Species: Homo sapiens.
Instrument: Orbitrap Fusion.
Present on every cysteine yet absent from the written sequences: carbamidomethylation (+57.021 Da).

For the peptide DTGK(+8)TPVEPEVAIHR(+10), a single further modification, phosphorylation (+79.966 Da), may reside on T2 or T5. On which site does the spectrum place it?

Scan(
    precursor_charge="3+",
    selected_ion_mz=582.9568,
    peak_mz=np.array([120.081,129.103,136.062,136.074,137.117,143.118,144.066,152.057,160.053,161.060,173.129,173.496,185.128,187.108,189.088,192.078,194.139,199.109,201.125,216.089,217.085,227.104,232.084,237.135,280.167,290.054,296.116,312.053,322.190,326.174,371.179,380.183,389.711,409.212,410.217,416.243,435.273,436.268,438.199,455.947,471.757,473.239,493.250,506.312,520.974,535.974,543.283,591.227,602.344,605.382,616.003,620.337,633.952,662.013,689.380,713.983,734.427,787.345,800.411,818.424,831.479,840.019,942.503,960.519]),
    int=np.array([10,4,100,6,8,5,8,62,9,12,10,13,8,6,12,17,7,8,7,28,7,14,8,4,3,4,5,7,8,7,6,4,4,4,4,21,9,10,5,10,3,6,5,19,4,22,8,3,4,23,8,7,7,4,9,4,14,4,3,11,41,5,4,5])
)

Ion evidence (b2 at 217.085 and b4 at 410.217) fits T5, not T2. The peptide is DTGK(+8)T(ph)PVEPEVAIHR(+10); the site is T5.

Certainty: 0.99
Identified fragments:
  185.128 y1
  189.088 a2
  217.085 b2
  296.116 b5^2+
  322.190 y2
  326.174 internal-PVE
  410.217 b4
  416.243 y7^2+
  435.273 y3
  471.757 y8-18^2+
  493.250 b5-98
  506.312 y4
  591.227 b5
  605.382 y5
  620.337 y11-98^2+
  689.380 b7-98
  734.427 y6
  787.345 b7
  818.424 b8-98
  831.479 y7
  942.503 y8-18
  960.519 y8